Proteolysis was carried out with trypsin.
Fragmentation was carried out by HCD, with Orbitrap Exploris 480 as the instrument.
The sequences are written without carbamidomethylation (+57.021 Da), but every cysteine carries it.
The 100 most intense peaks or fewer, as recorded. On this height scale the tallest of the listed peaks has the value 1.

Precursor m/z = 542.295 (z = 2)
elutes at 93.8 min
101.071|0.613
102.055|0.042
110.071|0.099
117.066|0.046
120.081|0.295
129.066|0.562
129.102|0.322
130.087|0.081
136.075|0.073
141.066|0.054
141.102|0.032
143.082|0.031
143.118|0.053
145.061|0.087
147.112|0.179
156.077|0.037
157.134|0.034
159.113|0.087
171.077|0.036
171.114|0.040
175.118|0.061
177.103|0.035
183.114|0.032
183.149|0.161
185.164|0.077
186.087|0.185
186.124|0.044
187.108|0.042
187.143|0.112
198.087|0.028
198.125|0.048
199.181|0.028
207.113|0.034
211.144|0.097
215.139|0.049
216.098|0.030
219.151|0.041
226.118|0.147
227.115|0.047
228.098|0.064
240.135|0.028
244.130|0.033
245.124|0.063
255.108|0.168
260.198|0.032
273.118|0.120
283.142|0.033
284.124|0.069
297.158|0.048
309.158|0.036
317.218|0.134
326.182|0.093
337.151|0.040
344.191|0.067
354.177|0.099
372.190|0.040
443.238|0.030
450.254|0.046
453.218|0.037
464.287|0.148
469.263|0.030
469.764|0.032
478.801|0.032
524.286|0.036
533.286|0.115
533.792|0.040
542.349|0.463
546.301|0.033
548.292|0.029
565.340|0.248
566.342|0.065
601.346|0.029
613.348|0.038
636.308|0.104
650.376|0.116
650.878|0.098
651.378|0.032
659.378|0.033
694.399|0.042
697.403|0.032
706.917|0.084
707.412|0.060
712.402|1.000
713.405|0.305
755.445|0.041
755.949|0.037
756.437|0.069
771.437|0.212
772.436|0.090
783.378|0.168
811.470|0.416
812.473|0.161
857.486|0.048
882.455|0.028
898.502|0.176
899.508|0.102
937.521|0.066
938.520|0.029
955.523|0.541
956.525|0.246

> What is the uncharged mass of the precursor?
1082.575 Da, i.e. (m/z − 1.00728) × 2.

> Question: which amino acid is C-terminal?
The residue is lysine (K).

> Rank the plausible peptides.
1. GAGSVFTFGLK	secure, 99%

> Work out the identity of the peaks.
147.112 y1, 260.198 y2, 317.218 y3, 464.287 y4, 712.402 y6, 811.470 y7, 898.502 y8, 955.523 y9, 129.066 b2, 186.087 b3, 273.118 b4, 372.190 b5, 129.102 y1-H2O, 130.087 y1-NH3, 937.521 y9-H2O, 469.263 y9-H2O++, 255.108 b4-H2O, 354.177 b5-H2O, 101.071 a2, 245.124 a4, 344.191 a5, 533.286 parent-H2O++, 117.066 internal GS-CO, 143.118 internal GL-CO, 145.061 internal GS, 159.113 internal SV-CO, 171.114 internal GL, 187.108 internal SV, 198.087 internal AGS-H2O, 216.098 internal AGS, 226.118 internal GSV-H2O, 244.130 internal GSV, 120.081 imm F, 469.764 y9-H2O++ isotope, 533.792 parent-H2O++ isotope, 713.405 y6 isotope, 812.473 y7 isotope, 899.508 y8 isotope, 938.520 y9-H2O isotope, 956.525 y9 isotope

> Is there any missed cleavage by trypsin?
No missed sites.

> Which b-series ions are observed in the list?
b2, b3, b4 and b5.

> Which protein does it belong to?
O-acetylhomoserine (Thiol)-lyase (Homocysteine synthase) (RL1679, Q1MIN6, Rhizobium johnstonii), residues 339 to 349.